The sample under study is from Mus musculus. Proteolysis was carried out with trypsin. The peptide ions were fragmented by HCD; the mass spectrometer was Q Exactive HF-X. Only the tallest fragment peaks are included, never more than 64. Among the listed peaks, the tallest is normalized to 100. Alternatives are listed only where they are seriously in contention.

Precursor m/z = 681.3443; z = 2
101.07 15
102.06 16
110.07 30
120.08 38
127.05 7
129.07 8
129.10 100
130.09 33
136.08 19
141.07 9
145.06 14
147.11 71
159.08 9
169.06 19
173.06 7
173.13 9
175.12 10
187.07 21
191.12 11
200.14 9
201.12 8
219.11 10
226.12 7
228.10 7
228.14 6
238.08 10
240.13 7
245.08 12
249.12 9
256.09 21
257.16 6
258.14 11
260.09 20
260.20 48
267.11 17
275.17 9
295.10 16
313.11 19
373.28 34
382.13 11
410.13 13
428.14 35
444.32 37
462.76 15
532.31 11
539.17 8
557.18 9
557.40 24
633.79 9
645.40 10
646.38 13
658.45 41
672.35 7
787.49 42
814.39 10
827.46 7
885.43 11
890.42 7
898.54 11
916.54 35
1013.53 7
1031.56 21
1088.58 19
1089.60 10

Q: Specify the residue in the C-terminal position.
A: That is lysine (K).

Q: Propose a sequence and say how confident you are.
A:
1) EGSGDEETLALLK (confidence 99%)

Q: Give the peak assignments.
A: 147.11 is y1 | 260.20 is y2 | 373.28 is y3 | 444.32 is y4 | 557.40 is y5 | 658.45 is y6 | 787.49 is y7 | 916.54 is y8 | 1031.56 is y9 | 1088.58 is y10 | 187.07 is b2 | 129.10 is y1-H2O | 130.09 is y1-NH3 | 169.06 is b2-H2O | 256.09 is b3-H2O | 313.11 is b4-H2O | 428.14 is b5-H2O | 557.18 is b6-H2O | 102.06 is a1 | 159.08 is a2 | 127.05 is internal GS-H2O | 145.06 is internal GS | 173.06 is internal GD | 245.08 is internal DE | 260.09 is internal SGD

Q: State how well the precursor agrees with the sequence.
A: The theoretical value, m/z 681.3434, yields a relative error of +1.4 ppm.

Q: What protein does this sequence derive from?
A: HECT domain E3 ubiquitin protein ligase 4 (Hectd4, E9Q2E4), residues 119 to 131.